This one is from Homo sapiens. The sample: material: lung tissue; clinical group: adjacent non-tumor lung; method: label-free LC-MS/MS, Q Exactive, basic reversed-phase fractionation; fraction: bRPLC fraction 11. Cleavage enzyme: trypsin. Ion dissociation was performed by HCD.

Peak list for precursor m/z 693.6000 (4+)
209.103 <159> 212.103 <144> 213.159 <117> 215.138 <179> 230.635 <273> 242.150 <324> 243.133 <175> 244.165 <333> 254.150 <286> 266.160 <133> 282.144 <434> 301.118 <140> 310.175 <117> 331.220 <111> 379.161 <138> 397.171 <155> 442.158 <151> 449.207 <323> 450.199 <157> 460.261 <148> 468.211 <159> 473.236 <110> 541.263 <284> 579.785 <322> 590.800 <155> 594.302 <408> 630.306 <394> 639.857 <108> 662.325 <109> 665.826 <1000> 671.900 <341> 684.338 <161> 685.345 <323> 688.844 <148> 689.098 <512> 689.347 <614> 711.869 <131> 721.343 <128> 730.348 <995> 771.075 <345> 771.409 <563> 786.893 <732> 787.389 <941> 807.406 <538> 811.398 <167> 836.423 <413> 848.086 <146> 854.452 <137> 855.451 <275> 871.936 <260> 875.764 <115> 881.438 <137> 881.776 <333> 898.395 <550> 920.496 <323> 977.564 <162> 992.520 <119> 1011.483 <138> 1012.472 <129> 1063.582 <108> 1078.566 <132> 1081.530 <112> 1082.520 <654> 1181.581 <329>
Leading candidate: QTDDLRGEIAVLEATVQNNQDERR via the M+1 peak
Confidence in the match: 90%
Modifications: none
Calculated monoisotopic mass: 2769.3642 Da
Peak assignments: 331.22 = y2, 460.26 = y3, 230.64 = y3^2+, 579.79 = y9^2+, 630.31 = y10^2+, 665.83 = y11^2+, 730.35 = y12^2+, 786.89 = y13^2+, 836.42 = y14^2+, 871.94 = y15^2+, 771.08 = y20^3+, 881.44 = y23^3+, 721.34 = y12-H2O^2+, 212.10 = b2-H2O, 442.16 = b4-H2O, 898.40 = b8-NH3, 449.21 = b8-H2O^2+, 1081.53 = b10-H2O, 1082.52 = b10-NH3, 541.26 = b10-H2O^2+, 1181.58 = b11-NH3, 590.80 = b11-H2O^2+, 711.87 = b13-H2O^2+, 688.84 = precursor-H2O^4+, 213.16 = internal VL, 215.14 = internal EI-CO, 243.13 = internal EI, 689.10 = precursor-H2O^4+ M+1, 689.35 = precursor-H2O^4+ M+2, 771.41 = y20^3+ M+1, 787.39 = y13^2+ M+1, 881.78 = y23^3+ M+1